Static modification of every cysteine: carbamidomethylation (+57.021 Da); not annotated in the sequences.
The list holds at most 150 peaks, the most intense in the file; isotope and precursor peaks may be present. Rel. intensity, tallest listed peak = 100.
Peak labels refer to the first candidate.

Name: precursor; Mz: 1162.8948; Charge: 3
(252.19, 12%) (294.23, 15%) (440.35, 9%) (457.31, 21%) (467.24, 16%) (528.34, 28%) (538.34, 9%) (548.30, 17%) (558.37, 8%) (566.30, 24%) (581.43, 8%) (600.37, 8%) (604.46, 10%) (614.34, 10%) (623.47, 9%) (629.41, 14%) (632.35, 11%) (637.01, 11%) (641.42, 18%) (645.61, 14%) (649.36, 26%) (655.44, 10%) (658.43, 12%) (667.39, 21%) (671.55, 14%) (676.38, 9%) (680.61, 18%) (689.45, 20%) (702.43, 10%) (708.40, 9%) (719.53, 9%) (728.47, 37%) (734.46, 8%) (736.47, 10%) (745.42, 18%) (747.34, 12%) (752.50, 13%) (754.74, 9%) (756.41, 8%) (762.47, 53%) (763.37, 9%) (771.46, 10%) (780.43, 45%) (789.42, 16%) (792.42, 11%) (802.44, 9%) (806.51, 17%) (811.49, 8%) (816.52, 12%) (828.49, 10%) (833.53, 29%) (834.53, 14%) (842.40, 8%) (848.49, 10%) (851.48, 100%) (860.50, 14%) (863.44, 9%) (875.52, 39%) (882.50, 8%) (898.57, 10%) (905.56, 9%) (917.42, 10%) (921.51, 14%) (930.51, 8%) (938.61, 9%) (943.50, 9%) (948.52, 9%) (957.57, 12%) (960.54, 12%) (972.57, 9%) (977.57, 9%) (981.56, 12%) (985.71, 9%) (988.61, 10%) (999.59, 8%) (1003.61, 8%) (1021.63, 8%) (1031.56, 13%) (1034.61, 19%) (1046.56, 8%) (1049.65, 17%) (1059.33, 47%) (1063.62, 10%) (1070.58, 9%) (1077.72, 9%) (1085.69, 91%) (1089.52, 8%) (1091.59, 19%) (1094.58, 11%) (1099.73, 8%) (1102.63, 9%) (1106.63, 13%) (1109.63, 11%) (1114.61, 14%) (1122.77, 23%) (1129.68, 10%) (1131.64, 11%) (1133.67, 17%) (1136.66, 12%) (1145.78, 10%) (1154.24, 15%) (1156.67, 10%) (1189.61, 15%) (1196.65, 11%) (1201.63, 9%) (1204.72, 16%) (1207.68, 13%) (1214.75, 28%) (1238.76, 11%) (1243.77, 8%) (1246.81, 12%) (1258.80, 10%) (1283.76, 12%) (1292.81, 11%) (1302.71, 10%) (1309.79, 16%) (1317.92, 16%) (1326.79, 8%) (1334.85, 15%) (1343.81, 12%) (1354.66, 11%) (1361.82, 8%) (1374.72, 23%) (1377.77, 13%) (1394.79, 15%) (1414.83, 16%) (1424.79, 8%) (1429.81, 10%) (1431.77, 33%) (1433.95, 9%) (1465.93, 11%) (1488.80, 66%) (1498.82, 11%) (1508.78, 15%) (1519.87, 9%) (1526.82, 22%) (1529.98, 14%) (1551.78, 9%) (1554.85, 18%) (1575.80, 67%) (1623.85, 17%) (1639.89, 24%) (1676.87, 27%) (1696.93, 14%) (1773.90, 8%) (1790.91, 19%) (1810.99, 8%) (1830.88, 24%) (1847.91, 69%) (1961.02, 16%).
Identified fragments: 294.23 -> y2 +FK, 457.31 -> y3 +Y, 528.34 -> y4 +A, 641.42 -> y5 +L, 728.47 -> y6 +S, 875.52 -> y7 +F, 988.61 -> y8 +I, 1085.69 -> y9 +P, 1214.75 -> y10 +E, 1374.72 -> y11 +C, 1431.77 -> y12 +G, 1488.80 -> y13 +G, 1575.80 -> y14 +S, 1676.87 -> y15 +T, 1790.91 -> y16 +N, 1847.91 -> y17 +G, 1961.02 -> y18 +I, 1046.56 -> y19++ +M, 252.19 -> b2 +NH, 467.24 -> b4 +NT, 566.30 -> b5 +V, 667.39 -> b6 +T, 780.43 -> b7 +I, 851.48 -> b8 +A, 948.52 -> b9 +P, 1049.65 -> b10 +T, 1106.63 -> b11 +G, 1207.68 -> b12 +T, 604.46 -> b12++, 1526.82 -> b15 +TSM, 1639.89 -> b16 +I, 1696.93 -> b17 +G, 1810.99 -> b18 +N, 1201.63 -> b24++, 623.47 -> y5-H2O, 548.30 -> b5-H2O, 649.36 -> b6-H2O, 762.47 -> b7-H2O, 833.53 -> b8-H2O, 930.51 -> b9-H2O, 1031.56 -> b10-H2O, 1377.77 -> b14-H2O, 1508.78 -> b15-H2O, 538.34 -> a5, 752.50 -> a7, 1021.63 -> a10, 1498.82 -> a15, 763.37 -> b7-H2O isotope, 834.53 -> b8-H2O isotope
Peptide matches: {"NHNTVTIAPTGTTSMIGNTSGGCEPIFSLAYFK": "very strong, 99%"}
Formula: C152H236N40O50S2; Mass error: +0.9 ppm; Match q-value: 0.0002; Precursor neutral mass: 3485.663 Da

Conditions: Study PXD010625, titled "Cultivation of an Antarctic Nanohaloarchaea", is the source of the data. Recorded for this sample: run type: fraction series; organism: Candidatus Nanohaloarchaeum antarcticus with Halorubrum lacusprofundi (enrichment co-culture); material: cells (whole cell protein extract); extract: SDS-PAGE gel slice, in-gel trypsin digest; fraction: gel slice 52-95 kDa. The protein sample was treated with trypsin for digestion. Note that the instrument was Orbitrap Fusion Lumos. Fragment m/z values are accurate only to about 0.5.